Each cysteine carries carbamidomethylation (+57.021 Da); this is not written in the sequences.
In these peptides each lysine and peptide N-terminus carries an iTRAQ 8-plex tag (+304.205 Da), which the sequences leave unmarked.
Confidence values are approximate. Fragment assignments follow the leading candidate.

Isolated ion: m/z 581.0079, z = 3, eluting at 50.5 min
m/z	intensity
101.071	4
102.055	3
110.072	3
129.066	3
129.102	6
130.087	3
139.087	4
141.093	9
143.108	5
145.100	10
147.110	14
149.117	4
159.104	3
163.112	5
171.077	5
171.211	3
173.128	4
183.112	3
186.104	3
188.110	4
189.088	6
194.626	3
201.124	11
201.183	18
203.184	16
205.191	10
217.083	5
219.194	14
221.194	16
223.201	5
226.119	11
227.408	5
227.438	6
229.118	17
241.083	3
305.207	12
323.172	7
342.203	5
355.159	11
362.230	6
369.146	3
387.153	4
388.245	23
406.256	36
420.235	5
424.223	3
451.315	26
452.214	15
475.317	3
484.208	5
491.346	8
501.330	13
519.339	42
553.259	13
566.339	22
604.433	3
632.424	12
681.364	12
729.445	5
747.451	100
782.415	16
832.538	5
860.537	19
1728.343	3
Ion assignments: 451.32 = y1 | 566.34 = y2 | 681.36 = y3 | 782.42 = y4 | 406.26 = b1 | 519.34 = b2 | 632.42 = b3 | 747.45 = b4 | 860.54 = b5 | 501.33 = b2-H2O | 729.45 = b4-H2O | 491.35 = a2 | 604.43 = a3 | 832.54 = a5 | 229.12 = internal ID | 305.21 = intact tag
Top hit: TLIDLVTDDK [99%]
Matched intensity: 51%; Bond coverage: 9 of 9; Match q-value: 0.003; Neutral mass: 1740.002 Da

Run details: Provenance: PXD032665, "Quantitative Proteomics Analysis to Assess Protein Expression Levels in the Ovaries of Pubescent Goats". The biological source of the sample is Capra hircus. Experimental condition: strain: Anhui white goat; material: ovary; itraq mix: prepubertal and pubertal ovaries. Peptides were generated by digestion with trypsin. The peptides were measured on Q Exactive HF.